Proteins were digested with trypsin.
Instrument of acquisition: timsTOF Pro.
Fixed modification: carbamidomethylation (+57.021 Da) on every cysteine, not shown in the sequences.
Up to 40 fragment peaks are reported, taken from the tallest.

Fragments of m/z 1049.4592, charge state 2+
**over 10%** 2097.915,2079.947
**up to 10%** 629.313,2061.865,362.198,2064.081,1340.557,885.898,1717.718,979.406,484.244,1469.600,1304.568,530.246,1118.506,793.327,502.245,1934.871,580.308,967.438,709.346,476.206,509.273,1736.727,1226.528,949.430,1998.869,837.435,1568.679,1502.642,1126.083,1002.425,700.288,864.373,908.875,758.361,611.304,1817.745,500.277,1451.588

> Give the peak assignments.
* 362.198 = y4
* 509.273 = y5
* 530.246 = b5
* 580.308 = y6
* 611.304 = b6-H2O
* 629.313 = b6
* 709.346 = y7
* 758.361 = b7
* 949.430 = y17(2+)
* 967.438 = y9
* 1002.425 = b9
* 1340.557 = y12
* 1451.588 = y13-H2O
* 1469.600 = y13
* 1568.679 = y14
* 1736.727 = b15
* 2097.915 = precursor

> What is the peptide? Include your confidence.
EATDLVEDEEEEEAFGSAK - high, 99%

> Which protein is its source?
Chaperone protein DnaJ (AM588_10003568, A0A0W8CZI7), residues 538 to 556 (other genes whose proteins hold it: 1).

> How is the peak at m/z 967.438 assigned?
The signal at m/z 967.438 is annotated y9: the last 9 residues (EEEAFGSAK), charge 1+.